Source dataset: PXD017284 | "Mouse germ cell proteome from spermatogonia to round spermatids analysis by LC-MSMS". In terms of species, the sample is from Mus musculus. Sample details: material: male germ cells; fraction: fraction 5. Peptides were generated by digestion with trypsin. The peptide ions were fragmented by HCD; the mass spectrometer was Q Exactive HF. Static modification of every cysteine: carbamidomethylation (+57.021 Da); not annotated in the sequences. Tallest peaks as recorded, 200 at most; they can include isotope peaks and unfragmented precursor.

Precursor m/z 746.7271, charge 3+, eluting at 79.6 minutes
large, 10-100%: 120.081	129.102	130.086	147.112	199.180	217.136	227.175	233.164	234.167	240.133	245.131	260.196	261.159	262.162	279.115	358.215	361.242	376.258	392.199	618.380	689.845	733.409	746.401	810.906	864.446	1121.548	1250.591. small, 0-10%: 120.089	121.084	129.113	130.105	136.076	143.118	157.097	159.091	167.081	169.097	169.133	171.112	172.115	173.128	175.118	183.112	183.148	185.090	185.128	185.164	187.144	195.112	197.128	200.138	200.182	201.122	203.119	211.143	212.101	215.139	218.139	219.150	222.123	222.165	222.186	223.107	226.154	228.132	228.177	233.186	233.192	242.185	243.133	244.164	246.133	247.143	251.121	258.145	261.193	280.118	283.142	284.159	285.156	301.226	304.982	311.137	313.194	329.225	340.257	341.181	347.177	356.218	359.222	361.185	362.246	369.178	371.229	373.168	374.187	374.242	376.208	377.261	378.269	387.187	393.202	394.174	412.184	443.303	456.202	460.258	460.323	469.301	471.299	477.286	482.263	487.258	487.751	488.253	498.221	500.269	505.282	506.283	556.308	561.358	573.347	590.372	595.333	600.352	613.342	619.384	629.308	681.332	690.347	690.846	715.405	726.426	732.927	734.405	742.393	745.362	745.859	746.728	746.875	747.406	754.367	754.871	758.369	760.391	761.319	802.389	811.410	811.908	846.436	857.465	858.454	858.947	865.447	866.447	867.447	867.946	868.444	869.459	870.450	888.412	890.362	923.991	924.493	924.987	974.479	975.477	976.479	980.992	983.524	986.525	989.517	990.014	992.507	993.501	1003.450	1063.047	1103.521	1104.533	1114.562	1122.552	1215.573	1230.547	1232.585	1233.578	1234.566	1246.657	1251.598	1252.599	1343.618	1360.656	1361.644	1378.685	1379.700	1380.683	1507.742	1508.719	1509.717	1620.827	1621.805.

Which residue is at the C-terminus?
K = lysine.

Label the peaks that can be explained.
y1+ +K (147.11), y2+ +L (260.20), y3+ +T (361.24), y5+ +TV (561.36), y6+ +G (618.38), y7+ +D (733.41), y8+ +M (864.45), y9+ +Q (992.51), y10+ +E (1121.55), y11+ +E (1250.59), y12+ +K (1378.69), y12++ (689.85), y13+ +E (1507.74), y13++ (754.37), y15++ +LL (867.45), y16++ +L (923.99), y17++ +M (989.52), y18++ +F (1063.05), b2+ +LF (261.16), b3+ +M (392.20), b4+ +L (505.28), b13++ (810.91), y1-H2O+ (129.10), y1-NH3+ (130.09), y2-H2O+ (242.19), y8-H2O+ (846.44), y9-NH3+ (975.48), y9-H2O++ (487.75), y11-H2O+ (1232.59), y12-NH3++ (681.33), y15-H2O++ (858.45), b3-H2O+ (374.19), b5-H2O+ (600.35), b13-NH3++ (802.39), b17-H2O++ (980.99), a2+ (233.16), a4+ (477.29), prec+++ (746.73), internal TV-CO (173.13), internal TV-H2O (183.11), internal TL-CO (187.14), internal TL-H2O (197.13), internal LL-CO (199.18), internal TV (201.12), internal TL (215.14), internal ML-CO (217.14), internal LL (227.18), internal EK-H2O (240.13), internal LE (243.13), internal ML (245.13), internal FM-CO (251.12), internal EK (258.15), internal FM (279.12), internal LLL (340.26), internal LLE (356.22), internal MLL (358.22), internal EKE-H2O (369.18), internal LEK (371.23), internal DGTV (373.17), internal EKE (387.19), internal LLLE (469.30), internal MLLL (471.30), internal LEKE (500.27), imm F (120.08), imm F M+1 (121.08), y1-H2O+ M+1 (130.11), internal LL-CO M+1 (200.18), internal ML-CO M+1 (218.14), internal LL M+1 (228.18), a2+ M+1 (234.17), internal ML M+1 (246.13), b2+ M+1 (262.16), internal FM M+1 (280.12), internal MLL M+1 (359.22), y3+ M+1 (362.25), b3+ M+1 (393.20), y9-H2O++ M+1 (488.25), b4+ M+1 (506.28), y6+ M+1 (619.38), y12++ M+1 (690.35), y12++ M+2 (690.85), y13++ M+1 (754.87), b13++ M+1 (811.41), b13++ M+2 (811.91), y8+ M+1 (865.45), y8+ M+2 (866.45), y15++ M+1 (867.95), y15++ M+2 (868.44), y16++ M+1 (924.49), y16++ M+2 (924.99), y9-NH3+ M+1 (976.48), y17++ M+1 (990.01), y10+ M+1 (1122.55), y11+ M+1 (1251.60), y11+ M+2 (1252.60), y12+ M+1 (1379.70)

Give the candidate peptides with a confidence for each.
LFMLLLEKEEQMDGTVTLK
ID confidence: firm, 99%

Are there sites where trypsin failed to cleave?
The missed-cleavage count is 1, with no cut after K8.

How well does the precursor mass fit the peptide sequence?
The computed m/z is 746.7302; the error is therefore -4.1 ppm.

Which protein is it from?
DNA damage-binding protein 1 (Ddb1, Q3U1J4), residues 280 to 298.